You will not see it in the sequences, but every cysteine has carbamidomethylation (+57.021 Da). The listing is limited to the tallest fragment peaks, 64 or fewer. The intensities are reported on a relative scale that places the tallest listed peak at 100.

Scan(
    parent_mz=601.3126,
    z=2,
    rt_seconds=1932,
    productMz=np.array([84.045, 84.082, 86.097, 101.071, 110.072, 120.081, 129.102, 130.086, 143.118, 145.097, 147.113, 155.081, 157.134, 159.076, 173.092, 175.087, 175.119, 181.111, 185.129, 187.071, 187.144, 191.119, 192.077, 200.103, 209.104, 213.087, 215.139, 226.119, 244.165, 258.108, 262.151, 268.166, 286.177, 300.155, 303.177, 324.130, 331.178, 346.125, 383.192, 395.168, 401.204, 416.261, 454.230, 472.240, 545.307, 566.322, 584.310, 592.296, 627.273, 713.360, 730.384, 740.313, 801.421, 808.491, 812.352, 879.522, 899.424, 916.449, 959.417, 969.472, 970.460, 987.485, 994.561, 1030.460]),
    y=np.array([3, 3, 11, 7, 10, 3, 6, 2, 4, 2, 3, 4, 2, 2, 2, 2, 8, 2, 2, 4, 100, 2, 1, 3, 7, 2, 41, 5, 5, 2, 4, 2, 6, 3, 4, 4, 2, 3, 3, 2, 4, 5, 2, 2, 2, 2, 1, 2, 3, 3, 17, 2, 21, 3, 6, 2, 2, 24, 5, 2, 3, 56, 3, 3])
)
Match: TLADAQGEIQR (very high, 99%)
Molecular formula: C49H84N16O19
Backbone bonds with an ion: 8 of 10
Annotation: {"175.12": "y1", "303.18": "y2", "416.26": "y3", "545.31": "y4", "730.38": "y6", "801.42": "y7", "916.45": "y8", "987.49": "y9", "215.14": "b2", "286.18": "b3", "401.20": "b4", "472.24": "b5", "584.31": "y5-H2O", "713.36": "y6-NH3", "899.42": "y8-NH3", "969.47": "y9-H2O", "970.46": "y9-NH3", "268.17": "b3-H2O", "383.19": "b4-H2O", "454.23": "b5-H2O", "187.14": "a2", "157.13": "internal LA-CO", "159.08": "internal AD-CO", "185.13": "internal LA", "187.07": "internal AD", "200.10": "internal AQ", "258.11": "internal ADA", "300.16": "internal LAD", "84.05": "Imm-E-H2O", "86.10": "Imm-L/I", "101.07": "Imm-Q"}

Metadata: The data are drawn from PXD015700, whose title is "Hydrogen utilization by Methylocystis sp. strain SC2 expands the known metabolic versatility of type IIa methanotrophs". The sample is from Methylocystis hydrogenophila. The sample: strain: SC2; material: cells. Enzymatic digestion was performed using trypsin. The instrument used was Q Exactive.